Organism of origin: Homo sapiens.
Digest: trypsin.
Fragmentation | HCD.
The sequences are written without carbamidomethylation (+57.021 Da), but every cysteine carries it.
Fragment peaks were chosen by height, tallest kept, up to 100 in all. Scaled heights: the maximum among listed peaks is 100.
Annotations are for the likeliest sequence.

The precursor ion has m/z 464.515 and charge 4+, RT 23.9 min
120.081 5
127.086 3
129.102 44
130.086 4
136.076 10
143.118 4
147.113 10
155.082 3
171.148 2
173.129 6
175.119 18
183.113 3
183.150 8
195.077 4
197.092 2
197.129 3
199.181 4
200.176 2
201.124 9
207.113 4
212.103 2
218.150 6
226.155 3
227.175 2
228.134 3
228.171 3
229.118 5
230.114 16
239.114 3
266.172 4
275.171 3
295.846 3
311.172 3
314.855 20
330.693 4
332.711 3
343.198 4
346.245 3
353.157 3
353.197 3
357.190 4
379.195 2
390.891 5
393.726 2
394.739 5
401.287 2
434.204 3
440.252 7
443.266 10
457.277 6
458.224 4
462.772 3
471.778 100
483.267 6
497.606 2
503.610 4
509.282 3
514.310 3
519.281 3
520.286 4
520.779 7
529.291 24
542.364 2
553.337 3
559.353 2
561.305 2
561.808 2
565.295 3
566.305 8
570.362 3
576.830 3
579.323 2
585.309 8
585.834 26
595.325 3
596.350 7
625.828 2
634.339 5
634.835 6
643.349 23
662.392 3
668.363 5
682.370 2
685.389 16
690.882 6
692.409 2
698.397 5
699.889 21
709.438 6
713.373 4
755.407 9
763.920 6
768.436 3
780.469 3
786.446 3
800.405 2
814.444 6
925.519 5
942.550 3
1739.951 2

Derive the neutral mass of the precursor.
It comes to 1854.031 Da, via (m/z − 1.00728) × 4.

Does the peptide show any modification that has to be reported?
No, there is none to report.

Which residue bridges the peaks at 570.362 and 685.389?
Observed 115.027, residue mass 115.027, matched to aspartate (D).

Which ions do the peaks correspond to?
{"127.086": "int GP-28", "155.082": "int GP", "173.129": "int VT-28", "175.119": "y1", "183.113": "int VT-18", "200.176": "a2", "201.124": "int VT", "212.103": "int TQ-18", "226.155": "int PK", "228.171": "b2", "229.118": "int LD", "230.114": "int TQ", "266.172": "y4^2", "295.846": "y7^3", "314.855": "y8^3", "330.693": "y5^2", "343.198": "b6^2", "353.197": "y9^3", "390.891": "y10^3", "394.739": "y6^2", "440.252": "b4-17", "443.266": "y7^2", "457.277": "b4", "458.224": "int TQLD", "462.772": "y8-18^2", "471.778": "y8^2", "514.310": "y4-17", "520.286": "y9-18^2", "520.779": "y9-17^2", "529.291": "y9^2", "542.364": "a5", "553.337": "b5-17", "570.362": "b5", "576.830": "y10-18^2", "585.834": "y10^2", "634.339": "y11-18^2", "634.835": "y11-17^2", "643.349": "y11^2", "668.363": "b6-17", "685.389": "b6", "690.882": "y12-18^2", "699.889": "y12^2", "755.407": "y13-17^2", "763.920": "y13^2", "780.469": "b7-18", "814.444": "y14^2", "925.519": "y8-17", "942.550": "y8"}

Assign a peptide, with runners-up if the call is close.
KVTQLDLDGPKELSRR, probability 0.99

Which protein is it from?
28 kDa heat- and acid-stable phosphoprotein (PDAP1, Q13442), residues 95 to 110.

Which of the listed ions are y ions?
y1, y4, y5, y6, y7, y8, y9, y10, y11, y12, y13 and y14.

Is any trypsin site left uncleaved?
3, located after K1, K11 and R15.